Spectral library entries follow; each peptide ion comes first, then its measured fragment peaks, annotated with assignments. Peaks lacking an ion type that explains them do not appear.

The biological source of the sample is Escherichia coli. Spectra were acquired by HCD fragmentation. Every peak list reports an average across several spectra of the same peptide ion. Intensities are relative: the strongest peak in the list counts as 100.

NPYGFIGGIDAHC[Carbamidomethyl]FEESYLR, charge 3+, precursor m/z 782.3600
mz 110.072; ab 42; ion imm. H | mz 120.081; ab 62; ion imm. F | mz 136.076; ab 79; ion imm. Y | mz 175.119; ab 36; ion y1 | mz 177.102; ab 7; ion internal GF-28 | mz 184.108; ab 21; ion a2
mz 195.077; ab 18; ion b2-17 | mz 205.098; ab 7; ion internal GF | mz 209.104; ab 13; ion internal AH | mz 212.103; ab 25; ion b2 | mz 221.092; ab 8; ion internal YG | mz 229.118; ab 7; ion internal ID
mz 233.129; ab 26; ion internal PY-28 | mz 261.123; ab 10; ion internal PY | mz 288.203; ab 13; ion y2 | mz 318.145; ab 11; ion internal PYG | mz 343.161; ab 11; ion internal GGID | mz 357.156; ab 22; ion b3-18
mz 358.139; ab 39; ion b3-17 | mz 368.160; ab 14; ion internal YGF | mz 375.166; ab 28; ion b3 | mz 415.161; ab 24; ion b4-17 | mz 432.186; ab 10; ion b4 | mz 437.219; ab 9; ion internal IDAH
mz 465.212; ab 9; ion internal PYGF | mz 538.299; ab 20; ion y4 | mz 551.259; ab 15; ion a5 | mz 562.230; ab 13; ion b5-17 | mz 579.257; ab 8; ion b5 | mz 620.774; ab 29; ion y9^2
mz 656.292; ab 23; ion y10^2 | mz 667.342; ab 17; ion y5 | mz 713.806; ab 16; ion y11^2 | mz 770.352; ab 9; ion y12^2 | mz 796.383; ab 19; ion y6 | mz 798.860; ab 21; ion y13^2
mz 818.366; ab 8; ion y14-18^2 | mz 827.370; ab 100; ion y14^2 | mz 883.912; ab 54; ion y15^2 | mz 943.453; ab 40; ion y7 | mz 957.443; ab 21; ion y16^2 | mz 985.958; ab 63; ion y17^2
mz 1067.487; ab 21; ion y18^2 | mz 1103.483; ab 65; ion y8 | mz 1240.541; ab 34; ion y9 | mz 1311.579; ab 18; ion y10 | mz 1426.606; ab 22; ion y11 | mz 1653.733; ab 18; ion y14
ID confidence: very strong, 99%

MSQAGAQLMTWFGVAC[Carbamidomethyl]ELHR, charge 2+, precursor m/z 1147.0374
mz 101.071; ab 45; ion imm. Q | mz 110.072; ab 21; ion imm. H | mz 120.081; ab 32; ion imm. F | mz 175.119; ab 66; ion y1 | mz 215.138; ab 16; ion internal EL-28 | mz 243.134; ab 21; ion internal EL
mz 312.176; ab 20; ion y2 | mz 329.128; ab 17; ion b3-18 | mz 347.137; ab 19; ion b3 | mz 418.173; ab 17; ion b4 | mz 425.263; ab 15; ion y3 | mz 546.233; ab 23; ion b6
mz 554.302; ab 15; ion y4 | mz 674.291; ab 22; ion b7 | mz 714.337; ab 28; ion y5 | mz 769.368; ab 15; ion b8-18 | mz 785.371; ab 56; ion y6 | mz 787.376; ab 31; ion b8
mz 884.440; ab 17; ion y7 | mz 941.461; ab 89; ion y8 | mz 1088.531; ab 90; ion y9 | mz 1274.609; ab 71; ion y10 | mz 1375.657; ab 99; ion y11 | mz 1506.696; ab 100; ion y12
mz 1619.782; ab 59; ion y13 | mz 1747.838; ab 30; ion y14 | mz 1875.901; ab 18; ion y16
ID confidence: very strong, 99%

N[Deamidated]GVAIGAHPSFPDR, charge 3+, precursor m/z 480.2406
mz 120.081; ab 20; ion imm. F | mz 129.103; ab 21; ion internal GV-28 | mz 145.061; ab 9; ion a2 | mz 157.097; ab 7; ion internal GV | mz 157.134; ab 13; ion internal AI-28 | mz 173.056; ab 10; ion b2
mz 175.119; ab 35; ion y1 | mz 185.129; ab 4; ion internal AI | mz 209.105; ab 5; ion internal AH | mz 244.129; ab 11; ion a3 | mz 266.125; ab 13; ion internal GAH | mz 272.124; ab 10; ion b3
mz 313.187; ab 5; ion internal AIGA | mz 315.168; ab 6; ion a4 | mz 343.161; ab 5; ion b4 | mz 359.678; ab 5; ion y6^2 | mz 370.172; ab 8; ion y3-17 | mz 379.209; ab 6; ion internal IGAH
mz 387.199; ab 7; ion y3 | mz 419.204; ab 8; ion y7-18^2 | mz 428.207; ab 9; ion y7^2 | mz 492.239; ab 10; ion y9^2 | mz 534.268; ab 4; ion y4 | mz 548.781; ab 8; ion y10^2
mz 584.304; ab 14; ion b7 | mz 621.299; ab 10; ion y5 | mz 700.340; ab 4; ion y6-18 | mz 718.352; ab 100; ion y6 | mz 855.411; ab 6; ion y7 | mz 983.470; ab 9; ion y9
ID confidence: very strong, 99%

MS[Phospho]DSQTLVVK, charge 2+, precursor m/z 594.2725
mz 84.045; ab 10; ion imm. Q-17 | mz 84.081; ab 38; ion imm. K-17 | mz 86.097; ab 52; ion imm. L/I | mz 101.072; ab 7; ion imm. Q | mz 129.103; ab 54; ion y1-18 | mz 130.087; ab 47; ion y1-17
mz 147.113; ab 100; ion y1 | mz 175.072; ab 20; ion internal DS-28 | mz 185.165; ab 18; ion internal LV-28 | mz 203.067; ab 33; ion internal DS | mz 213.160; ab 14; ion internal LV | mz 215.139; ab 6; ion internal TL
mz 216.098; ab 9; ion internal SQ | mz 228.171; ab 8; ion y2-18 | mz 246.182; ab 74; ion y2 | mz 314.208; ab 10; ion internal TLV | mz 345.250; ab 34; ion y3 | mz 378.735; ab 7; ion y7-18^2
mz 430.230; ab 5; ion internal SQTL | mz 458.334; ab 17; ion y4 | mz 559.382; ab 48; ion y5 | mz 670.416; ab 10; ion y6-17 | mz 687.441; ab 20; ion y6 | mz 756.463; ab 5; ion y7-18
mz 757.448; ab 6; ion y7-17 | mz 774.473; ab 83; ion y7 | mz 889.500; ab 9; ion y8
ID confidence: very strong, 99%

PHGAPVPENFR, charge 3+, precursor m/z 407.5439
mz 110.071; ab 15; ion imm. H | mz 112.087; ab 4; ion imm. R-17 | mz 120.081; ab 17; ion imm. F | mz 158.092; ab 8; ion y1-17 | mz 175.119; ab 42; ion y1 | mz 195.087; ab 4; ion internal HG
mz 199.108; ab 13; ion internal PE-28 | mz 207.124; ab 4; ion a2 | mz 227.103; ab 10; ion internal PE | mz 230.619; ab 13; ion b5^2 | mz 235.119; ab 27; ion b2 | mz 266.125; ab 7; ion internal HGA
mz 274.130; ab 9; ion b3-18 | mz 292.138; ab 20; ion b3 | mz 305.160; ab 8; ion y2-17 | mz 322.188; ab 6; ion y2 | mz 331.667; ab 21; ion y5^2 | mz 335.182; ab 12; ion a4
mz 341.146; ab 10; ion internal PEN | mz 345.167; ab 9; ion b4-18 | mz 363.178; ab 100; ion b4 | mz 419.203; ab 6; ion y3-17 | mz 432.236; ab 8; ion a5 | mz 436.230; ab 27; ion y3
mz 460.230; ab 23; ion b5 | mz 547.263; ab 6; ion y4-18 | mz 548.252; ab 4; ion y4-17 | mz 559.299; ab 9; ion b6 | mz 565.273; ab 40; ion y4 | mz 645.301; ab 7; ion y5-17
mz 662.326; ab 80; ion y5
ID confidence: very strong, 99%